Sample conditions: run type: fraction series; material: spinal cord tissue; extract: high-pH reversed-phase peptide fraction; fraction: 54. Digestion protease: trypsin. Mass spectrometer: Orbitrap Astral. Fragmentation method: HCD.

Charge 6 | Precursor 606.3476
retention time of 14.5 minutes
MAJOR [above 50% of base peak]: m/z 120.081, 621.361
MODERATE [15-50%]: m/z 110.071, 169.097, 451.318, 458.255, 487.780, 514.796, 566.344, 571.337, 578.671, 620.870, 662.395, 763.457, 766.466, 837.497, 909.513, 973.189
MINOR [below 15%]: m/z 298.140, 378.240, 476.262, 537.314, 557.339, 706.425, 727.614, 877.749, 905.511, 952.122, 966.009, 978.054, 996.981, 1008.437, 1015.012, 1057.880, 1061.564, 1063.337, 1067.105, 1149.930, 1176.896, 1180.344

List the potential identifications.
(+304.21)-LLSHC(+57.02)LLVTLAAHLPAEFTPAVHASLDK(+304.21), probability 99%

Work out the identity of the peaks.
110.07  imm H
120.08  imm F
169.10  internal PA
298.14  internal PAE
378.24  b(4)²⁺
451.32  y(1)
458.26  b(5)²⁺
476.26  internal PAVHA
487.78  y(6)²⁺
514.80  b(6)²⁺
537.31  y(7)²⁺
566.34  y(2)
571.34  b(7)²⁺
578.67  b(13)³⁺
620.87  b(8)²⁺
621.36  y(9)²⁺
662.40  y(3)-NH3
763.46  b(11)²⁺
766.47  y(4)
837.50  y(5)

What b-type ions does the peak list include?
b4, b5, b6, b7, b8, b11 and b13.

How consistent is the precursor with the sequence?
The m/z calculates to 606.3474, so the error is +0.3 ppm.

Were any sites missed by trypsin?
Missed cleavages: none.